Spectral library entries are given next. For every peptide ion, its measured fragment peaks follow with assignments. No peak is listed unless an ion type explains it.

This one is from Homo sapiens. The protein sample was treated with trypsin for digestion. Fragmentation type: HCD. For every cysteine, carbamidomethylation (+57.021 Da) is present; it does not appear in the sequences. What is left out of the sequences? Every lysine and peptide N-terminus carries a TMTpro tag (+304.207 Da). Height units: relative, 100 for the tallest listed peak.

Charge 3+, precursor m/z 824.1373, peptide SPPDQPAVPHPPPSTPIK
110.07 / 100.0 [H immonium]
305.22 / 7.9 [whole tag]
392.25 / 24.3 [b_1+]
438.20 / 10.0 [internal PPDQ]
451.32 / 22.0 [y_1+]
522.33 / 21.0 [y_7++]
522.83 / 27.2 [y_7++ iso1]
570.85 / 16.7 [y_8++]
571.35 / 23.7 [y_8++ iso1]
606.29 / 6.0 [internal PPDQPA]
661.46 / 29.7 [y_3+]
701.38 / 19.0 [b_4+]
762.50 / 4.2 [y_4+]
829.44 / 26.2 [b_5+]
946.59 / 13.1 [y_6+]
947.59 / 13.6 [y_6+ iso1]
997.53 / 9.7 [b_7+]
1043.64 / 13.0 [y_7+]
1044.65 / 16.5 [y_7+ iso1]
1096.59 / 9.7 [b_8+]
1140.70 / 16.2 [y_8+]
1141.70 / 22.0 [y_8+ iso1]
P(correct): 0.99